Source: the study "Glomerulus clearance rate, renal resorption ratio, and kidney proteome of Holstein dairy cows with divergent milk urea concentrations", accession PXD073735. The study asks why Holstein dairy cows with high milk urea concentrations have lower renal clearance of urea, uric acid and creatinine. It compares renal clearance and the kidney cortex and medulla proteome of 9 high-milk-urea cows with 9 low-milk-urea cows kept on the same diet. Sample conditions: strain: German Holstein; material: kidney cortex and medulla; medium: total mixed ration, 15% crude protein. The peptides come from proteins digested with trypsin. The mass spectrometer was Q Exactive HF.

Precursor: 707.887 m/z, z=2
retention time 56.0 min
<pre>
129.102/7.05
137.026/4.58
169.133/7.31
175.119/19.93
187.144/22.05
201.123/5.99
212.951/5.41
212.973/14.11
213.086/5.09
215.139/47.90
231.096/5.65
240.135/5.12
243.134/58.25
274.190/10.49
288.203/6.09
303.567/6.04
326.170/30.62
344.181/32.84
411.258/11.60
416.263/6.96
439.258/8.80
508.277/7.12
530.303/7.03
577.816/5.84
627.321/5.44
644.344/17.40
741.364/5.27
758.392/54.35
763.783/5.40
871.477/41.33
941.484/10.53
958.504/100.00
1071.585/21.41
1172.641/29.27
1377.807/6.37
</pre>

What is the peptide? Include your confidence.
LETLSLNNNQLR
Confidence: high, 99%

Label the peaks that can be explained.
y1	175.119
internal LS	201.123
internal ET-18	213.086
a2	215.139
internal ET	231.096
b2	243.134
y2	288.203
b3-18	326.170
b3	344.181
y3	416.263
b4-18	439.258
y4	530.303
y10-18(2+)	577.816
y5-17	627.321
y5	644.344
y6-17	741.364
y6	758.392
y7	871.477
y8-17	941.484
y8	958.504
y9	1071.585
y10	1172.641

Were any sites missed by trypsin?
The peptide contains none.

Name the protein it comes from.
Leucine-rich repeat-containing protein 57 (LRRC57, A0AAF6DM03), residues 131 to 142; number of other genes with the same peptide: 1.

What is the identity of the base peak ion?
m/z: 958.504 | Ion: y8 | Description: the last 8 residues (SLNNNQLR), charge 1+

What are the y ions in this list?
y1, y2, y3, y4, y5, y6, y7, y8, y9 and y10.